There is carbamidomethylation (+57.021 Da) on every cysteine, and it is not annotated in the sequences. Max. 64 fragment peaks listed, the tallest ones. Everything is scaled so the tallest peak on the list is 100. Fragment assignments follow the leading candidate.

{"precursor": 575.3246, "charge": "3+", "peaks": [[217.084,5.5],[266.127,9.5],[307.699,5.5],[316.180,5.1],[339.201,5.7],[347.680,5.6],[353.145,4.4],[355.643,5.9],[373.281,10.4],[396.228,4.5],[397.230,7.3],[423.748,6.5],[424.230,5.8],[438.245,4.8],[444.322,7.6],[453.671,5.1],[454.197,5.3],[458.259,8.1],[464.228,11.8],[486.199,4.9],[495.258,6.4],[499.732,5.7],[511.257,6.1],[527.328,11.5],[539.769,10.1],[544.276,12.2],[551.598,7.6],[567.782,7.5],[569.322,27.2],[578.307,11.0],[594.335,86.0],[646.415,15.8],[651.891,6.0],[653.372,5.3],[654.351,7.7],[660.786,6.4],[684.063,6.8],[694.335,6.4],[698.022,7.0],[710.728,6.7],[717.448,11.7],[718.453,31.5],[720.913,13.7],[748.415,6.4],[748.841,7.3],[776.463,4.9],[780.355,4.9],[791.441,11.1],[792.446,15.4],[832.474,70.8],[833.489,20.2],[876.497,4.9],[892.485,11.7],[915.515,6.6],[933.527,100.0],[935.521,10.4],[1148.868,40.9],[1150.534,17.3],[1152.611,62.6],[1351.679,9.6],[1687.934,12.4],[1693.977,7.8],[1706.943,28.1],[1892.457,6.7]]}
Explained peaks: 373.281 [y(3)], 444.322 [y(4)], 646.415 [y(6)], 717.448 [y(7)], 832.474 [y(8)], 933.527 [y(9)], 266.127 [b(2)], 464.228 [b(4)], 791.441 [b(6)], 396.228 [b(6)++], 892.485 [b(7)], 1351.679 [b(12)], 915.515 [y(9)-H2O], 458.259 [y(9)-H2O++], 720.913 [y(13)-H2O++], 495.258 [b(8)-H2O++], 569.322 [parent-H2O+++]
Best hit: HQPTLK(+86.04)TDATTAIIK 90%
Calculated mass: 1722.9516 Da | Precursor error: +0.2 ppm | Matched intensity: 37% | Species: Mus musculus | Neutral mass: 1722.952 Da | Stretches of unproven order: H1-Q2, P3-T4, L5-K6, I13-K15

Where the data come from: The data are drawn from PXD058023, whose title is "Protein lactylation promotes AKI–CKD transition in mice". The sample was prepared from Mus musculus. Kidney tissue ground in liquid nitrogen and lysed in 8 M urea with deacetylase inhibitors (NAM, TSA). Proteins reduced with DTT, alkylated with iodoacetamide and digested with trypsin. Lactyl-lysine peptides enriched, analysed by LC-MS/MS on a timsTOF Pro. Protein digestion was performed with trypsin. The peptides were measured on timsTOF Pro. The software merged each recognised isotope cluster into one peak at charge 1.